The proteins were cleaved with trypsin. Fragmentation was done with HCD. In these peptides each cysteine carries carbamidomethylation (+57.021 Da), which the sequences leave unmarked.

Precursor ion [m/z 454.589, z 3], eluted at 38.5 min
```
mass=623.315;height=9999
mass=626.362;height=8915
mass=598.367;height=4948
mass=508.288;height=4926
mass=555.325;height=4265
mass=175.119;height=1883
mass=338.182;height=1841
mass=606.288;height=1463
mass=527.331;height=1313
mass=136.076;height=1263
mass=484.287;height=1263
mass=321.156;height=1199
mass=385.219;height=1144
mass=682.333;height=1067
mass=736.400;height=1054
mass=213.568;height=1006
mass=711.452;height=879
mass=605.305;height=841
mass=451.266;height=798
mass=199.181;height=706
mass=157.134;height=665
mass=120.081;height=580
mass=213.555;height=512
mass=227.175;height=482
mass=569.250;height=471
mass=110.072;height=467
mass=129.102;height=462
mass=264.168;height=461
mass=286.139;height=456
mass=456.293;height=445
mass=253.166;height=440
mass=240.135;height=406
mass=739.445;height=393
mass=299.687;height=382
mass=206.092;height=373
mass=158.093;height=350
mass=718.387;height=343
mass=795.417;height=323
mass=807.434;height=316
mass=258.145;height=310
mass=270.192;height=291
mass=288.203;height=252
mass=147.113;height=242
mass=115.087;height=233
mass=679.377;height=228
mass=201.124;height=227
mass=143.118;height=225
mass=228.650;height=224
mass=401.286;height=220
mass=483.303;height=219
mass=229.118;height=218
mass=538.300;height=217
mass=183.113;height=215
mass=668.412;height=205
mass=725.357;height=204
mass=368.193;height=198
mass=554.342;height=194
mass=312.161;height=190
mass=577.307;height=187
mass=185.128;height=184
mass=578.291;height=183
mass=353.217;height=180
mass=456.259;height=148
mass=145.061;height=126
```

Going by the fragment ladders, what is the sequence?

The neutral mass of the precursor (m/z 454.589, 3+) is 1360.745 Da.

y series, C-terminal residue first, counted from water plus a proton (19.018):
y1 175.119: +156.101 = R
y2 338.182: +163.063 = Y
y3 451.266: +113.084 = L/I
y4 508.288: +57.022 = G
y5 623.315: +115.027 = a mass that would fit D
y6 736.400: +113.085 = L/I
y7 807.434: +71.034 = A
From the end of the y ladder to the whole peptide (MH+): 554.32 = a stretch that the mass alone does not identify

b series, read from the N-terminus, starting from a proton (1.007):
b2 270.192: +269.185 = a gap (could be L/I + R, in either order)
b3 385.219: +115.027 = D
b4 484.287: +99.068 = V
b5 555.325: +71.038 = A
b6 626.362: +71.037 = A
b7 739.445: +113.083 = L/I

Reading, N- to C-terminus: {269.185}DVAAL{115.027}GLYR (unresolved stretches are given as masses). I and L are not distinguished.

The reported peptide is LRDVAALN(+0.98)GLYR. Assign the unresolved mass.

LR weighs 269.185, for the gap of 269.185.
N(+0.98) weighs 115.027, for the gap of 115.027.
Calculated mass 1360.746 Da; observed 1360.745 Da.

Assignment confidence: 99%
Assigned peaks: 175.119 = y(1) | 338.182 = y(2) | 451.266 = y(3) | 508.288 = y(4) | 623.315 = y(5) | 312.161 = y(5)++ | 736.400 = y(6) | 807.434 = y(7) | 270.192 = b(2) | 385.219 = b(3) | 484.287 = b(4) | 555.325 = b(5) | 626.362 = b(6) | 739.445 = b(7) | 158.093 = y(1)-NH3 | 321.156 = y(2)-NH3 | 606.288 = y(5)-NH3 | 253.166 = b(2)-NH3 | 368.193 = b(3)-NH3 | 538.300 = b(5)-NH3 | 456.293 = a(4) | 527.331 = a(5) | 598.367 = a(6) | 711.452 = a(7) | 157.134 = internal AL-CO | 185.128 = internal AL | 201.124 = internal LN(+0.98)-CO | 229.118 = internal LN(+0.98) | 286.139 = internal DVA | 136.076 = Imm-Y